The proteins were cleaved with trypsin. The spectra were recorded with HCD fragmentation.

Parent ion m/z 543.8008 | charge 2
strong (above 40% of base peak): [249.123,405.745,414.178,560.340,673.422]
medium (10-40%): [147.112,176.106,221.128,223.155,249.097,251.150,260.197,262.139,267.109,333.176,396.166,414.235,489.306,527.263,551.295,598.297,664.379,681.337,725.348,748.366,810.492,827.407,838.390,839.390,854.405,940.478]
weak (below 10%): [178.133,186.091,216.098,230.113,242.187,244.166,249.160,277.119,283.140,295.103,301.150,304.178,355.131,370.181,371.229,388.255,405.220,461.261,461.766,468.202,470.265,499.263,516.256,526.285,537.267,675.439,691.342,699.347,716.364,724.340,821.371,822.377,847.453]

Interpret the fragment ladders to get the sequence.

The precursor ion at m/z 543.8008 carries charge 2+, so its neutral mass is 1085.587 Da.

The y ladder begins at 19.018 (water plus a proton) and is read from the C-terminus:
y1 147.112: +128.094 = K
y2 260.197: +113.085 = L/I
y3 388.255: +128.058 = Q
y4 489.306: +101.051 = T
y5 560.340: +71.034 = A
y6 673.422: +113.082 = L/I
y7 810.492: +137.070 = H
From the last y ion up to MH+: 276.10 = a gap that may be E + F (this step gives no order)

The b series is read from the N-terminus and starts from a proton (1.007):
b2 277.119: +276.112 = a gap that may be E + F (this step gives no order)
b3 414.178: +137.059 = H
b4 527.263: +113.085 = L/I
b5 598.297: +71.034 = A
b6 699.347: +101.050 = T
b7 827.407: +128.060 = Q
b8 940.478: +113.071 = L/I
From the last b ion up to MH+ less water: 128.11 = K

From these steps alone: [276.112]HLATQLK. L stands for leucine or isoleucine, which have the same mass.

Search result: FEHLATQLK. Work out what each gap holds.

276.112 Da is FE, whose residues add up to 276.111.
The whole peptide comes to 1085.587 Da, against 1085.587 measured.

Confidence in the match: confident, 99%
Ions assigned: y1 = 147.11, y2 = 260.20, y3 = 388.26, y4 = 489.31, y5 = 560.34, y6 = 673.42, y7 = 810.49, y7++ = 405.75, y8++ = 470.27, b2 = 277.12, b3 = 414.18, b4 = 527.26, b5 = 598.30, b6 = 699.35, b7 = 827.41, b8 = 940.48, y2-H2O = 242.19, y3-NH3 = 371.23, y8-H2O++ = 461.26, b3-H2O = 396.17, b6-H2O = 681.34, a2 = 249.12, a4 = 499.26, internal HL-CO = 223.16, internal TQ = 230.11, internal EH-H2O = 249.10, internal HL = 251.15, internal EH = 267.11, internal ATQ-H2O = 283.14, internal ATQ = 301.15, internal LATQ = 414.24, y8-H2O++ 13C = 461.77